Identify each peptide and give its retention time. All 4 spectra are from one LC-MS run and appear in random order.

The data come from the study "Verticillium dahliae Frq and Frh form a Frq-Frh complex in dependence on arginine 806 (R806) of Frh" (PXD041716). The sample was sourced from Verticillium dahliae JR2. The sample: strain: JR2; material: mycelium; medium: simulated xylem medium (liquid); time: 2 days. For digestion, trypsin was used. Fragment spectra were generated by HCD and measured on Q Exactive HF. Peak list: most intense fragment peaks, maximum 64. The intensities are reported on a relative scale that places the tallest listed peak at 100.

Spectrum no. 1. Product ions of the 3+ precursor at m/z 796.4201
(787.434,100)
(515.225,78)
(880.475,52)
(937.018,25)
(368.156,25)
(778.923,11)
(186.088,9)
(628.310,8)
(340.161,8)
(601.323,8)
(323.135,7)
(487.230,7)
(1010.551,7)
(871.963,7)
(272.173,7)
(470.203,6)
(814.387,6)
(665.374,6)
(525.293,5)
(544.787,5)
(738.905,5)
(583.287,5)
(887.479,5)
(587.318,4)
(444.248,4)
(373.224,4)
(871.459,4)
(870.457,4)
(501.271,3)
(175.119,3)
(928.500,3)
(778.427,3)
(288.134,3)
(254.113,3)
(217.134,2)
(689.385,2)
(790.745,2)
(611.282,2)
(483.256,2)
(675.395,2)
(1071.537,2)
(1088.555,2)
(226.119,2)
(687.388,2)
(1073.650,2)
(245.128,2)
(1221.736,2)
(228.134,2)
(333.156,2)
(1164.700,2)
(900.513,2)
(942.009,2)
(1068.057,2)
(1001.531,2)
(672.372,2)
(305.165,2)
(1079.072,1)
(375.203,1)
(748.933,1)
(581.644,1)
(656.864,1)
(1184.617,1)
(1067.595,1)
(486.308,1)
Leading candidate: [Gln->pyro-Glu]-QAANFLWPFKLSNPTGGFRPR (very high, 99%)
Labelled peaks: 787.434 = y14^2, 515.225 = b5, 880.475 = y15^2, 937.018 = y16^2, 368.156 = b4, 778.923 = y14-NH3^2, 186.088 = int(AN), 628.310 = b6, 340.161 = a4, 601.323 = y11^2, 487.230 = a5, 1010.551 = y17^2, 871.963 = y15-NH3^2, 272.173 = y2, 814.387 = b7, 665.374 = y12^2, 544.787 = y10^2, 738.905 = y13^2, 887.479 = y8, 444.248 = y8^2, 373.224 = int(PFK), 871.459 = y15-H2O^2, 870.457 = y8-NH3, 501.271 = y9^2, 175.119 = y1, 928.500 = y16-NH3^2, 778.427 = y14-H2O^2, 254.113 = b3, 217.134 = int(PF-CO), 689.385 = y6, 790.745 = prec-NH3^3, 611.282 = b6-NH3, 1071.537 = y10-NH3, 1088.555 = y10, 226.119 = a3, 687.388 = int(PFKLSN), 245.128 = int(PF), 333.156 = int(ANF), 1001.531 = y9, 375.203 = int(NFL), 656.864 = y12-NH3^2, 1184.617 = y11-NH3, 486.308 = int(PFKL)
Eluted at 75.1 min

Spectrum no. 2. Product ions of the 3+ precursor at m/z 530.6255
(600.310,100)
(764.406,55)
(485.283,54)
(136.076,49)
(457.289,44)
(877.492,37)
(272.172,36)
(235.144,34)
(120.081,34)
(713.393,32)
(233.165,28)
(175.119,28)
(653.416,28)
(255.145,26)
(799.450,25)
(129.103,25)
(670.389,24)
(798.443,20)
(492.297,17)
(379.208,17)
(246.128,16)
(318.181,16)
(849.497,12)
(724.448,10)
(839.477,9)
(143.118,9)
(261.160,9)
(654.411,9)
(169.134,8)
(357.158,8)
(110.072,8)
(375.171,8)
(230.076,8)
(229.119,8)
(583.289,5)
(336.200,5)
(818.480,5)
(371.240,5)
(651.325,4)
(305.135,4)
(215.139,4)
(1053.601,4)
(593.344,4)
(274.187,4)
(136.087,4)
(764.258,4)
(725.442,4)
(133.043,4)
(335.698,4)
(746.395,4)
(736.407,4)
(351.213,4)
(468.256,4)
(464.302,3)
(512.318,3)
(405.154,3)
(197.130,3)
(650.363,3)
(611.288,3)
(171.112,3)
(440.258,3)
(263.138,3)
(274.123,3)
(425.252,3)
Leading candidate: GLAHITGGGLIDNVPR (high, 90%)
Labelled peaks: 600.310 = y5, 764.406 = b9, 485.283 = y4, 877.492 = b10, 272.172 = y2, 713.393 = y6, 175.119 = y1, 255.145 = y2-NH3, 492.297 = b5, 379.208 = b4, 849.497 = a10, 143.118 = a2, 169.134 = int(VP-CO), 110.072 = immonium H, 230.076 = int(DN), 229.119 = int(ID), 583.289 = y5-NH3, 371.240 = y3, 215.139 = int(IT), 593.344 = b6, 746.395 = b9-H2O, 736.407 = a9, 351.213 = a4, 468.256 = y4-NH3, 464.302 = a5, 197.130 = int(VP), 650.363 = b7, 171.112 = b2
Eluted at 41.7 min

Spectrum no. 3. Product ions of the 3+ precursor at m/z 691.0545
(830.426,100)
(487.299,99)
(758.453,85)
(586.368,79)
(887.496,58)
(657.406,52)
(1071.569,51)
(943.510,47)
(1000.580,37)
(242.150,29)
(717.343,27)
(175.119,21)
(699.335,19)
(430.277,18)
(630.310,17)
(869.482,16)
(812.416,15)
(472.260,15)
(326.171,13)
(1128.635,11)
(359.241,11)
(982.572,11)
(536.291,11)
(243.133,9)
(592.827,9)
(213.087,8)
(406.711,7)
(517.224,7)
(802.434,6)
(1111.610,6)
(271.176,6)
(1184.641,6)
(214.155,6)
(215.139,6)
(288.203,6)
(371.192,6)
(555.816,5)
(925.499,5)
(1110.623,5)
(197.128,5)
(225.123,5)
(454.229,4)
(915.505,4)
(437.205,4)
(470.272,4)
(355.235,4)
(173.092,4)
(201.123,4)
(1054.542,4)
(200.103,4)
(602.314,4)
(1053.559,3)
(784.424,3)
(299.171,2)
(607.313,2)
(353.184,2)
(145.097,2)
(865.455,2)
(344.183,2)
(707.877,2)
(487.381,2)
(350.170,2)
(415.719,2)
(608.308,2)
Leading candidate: KGESDISIIQLETAVGAAIR (very high, 99%)
Labelled peaks: 830.426 = b8, 487.299 = y5, 758.453 = y8, 586.368 = y6, 887.496 = y9, 657.406 = y7, 1071.569 = b10, 943.510 = b9, 1000.580 = y10, 242.150 = int(IQ), 717.343 = b7, 175.119 = y1, 699.335 = b7-H2O, 430.277 = y4, 630.310 = b6, 869.482 = y9-H2O, 812.416 = b8-H2O, 472.260 = b9^2, 326.171 = int(LET-H2O), 1128.635 = y11, 359.241 = y3, 982.572 = y10-H2O, 536.291 = b10^2, 243.133 = int(LE), 592.827 = b11^2, 406.711 = b8-H2O^2, 517.224 = b5, 802.434 = a8, 1111.610 = y11-NH3, 271.176 = y2-NH3, 214.155 = int(IQ-CO), 215.139 = int(LE-CO), 288.203 = y2, 371.192 = int(QLE), 555.816 = y11-H2O^2, 925.499 = b9-H2O, 1110.623 = y11-H2O, 225.123 = int(LE-H2O), 470.272 = y5-NH3, 355.235 = int(IIQ), 173.092 = int(TA), 201.123 = int(IS), 1054.542 = b10-NH3, 200.103 = int(GAA), 602.314 = a6, 1053.559 = b10-H2O, 299.171 = int(AVGA), 353.184 = int(QLE-H2O), 145.097 = int(TA-CO), 344.183 = int(LET), 707.877 = b13^2, 350.170 = b7-H2O^2, 415.719 = b8^2
Eluted at 71.2 min

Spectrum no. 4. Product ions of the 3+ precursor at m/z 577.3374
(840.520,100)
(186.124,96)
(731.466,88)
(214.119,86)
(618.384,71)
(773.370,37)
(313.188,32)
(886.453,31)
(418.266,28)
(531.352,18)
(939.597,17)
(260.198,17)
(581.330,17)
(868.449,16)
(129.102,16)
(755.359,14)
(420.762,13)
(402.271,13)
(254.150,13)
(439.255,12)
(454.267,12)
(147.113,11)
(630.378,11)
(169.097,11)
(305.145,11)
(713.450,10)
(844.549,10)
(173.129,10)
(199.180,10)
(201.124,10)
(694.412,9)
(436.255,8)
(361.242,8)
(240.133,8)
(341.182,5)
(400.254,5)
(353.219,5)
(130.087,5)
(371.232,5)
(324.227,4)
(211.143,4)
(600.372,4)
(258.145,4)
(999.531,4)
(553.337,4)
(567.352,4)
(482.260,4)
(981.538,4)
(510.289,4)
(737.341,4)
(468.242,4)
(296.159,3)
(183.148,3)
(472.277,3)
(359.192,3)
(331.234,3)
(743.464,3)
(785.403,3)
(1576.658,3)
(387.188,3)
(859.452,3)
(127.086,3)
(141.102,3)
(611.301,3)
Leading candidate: EKIESADLILSIGTLK (very high, 99%)
Labelled peaks: 731.466 = y7, 618.384 = y6, 773.370 = b7, 886.453 = b8, 418.266 = y4, 531.352 = y5, 260.198 = y2, 868.449 = b8-H2O, 129.102 = y1-H2O, 755.359 = b7-H2O, 147.113 = y1, 713.450 = y7-H2O, 844.549 = y8, 201.124 = y4-NH3^2, 361.242 = y3, 240.133 = b2-H2O, 400.254 = y4-H2O, 353.219 = b3-H2O, 130.087 = y1-NH3, 371.232 = b3, 600.372 = y6-H2O, 258.145 = b2, 999.531 = b9, 482.260 = b4-H2O, 981.538 = b9-H2O, 359.192 = int(SIGT), 387.188 = b7^2
Eluted at 62.1 min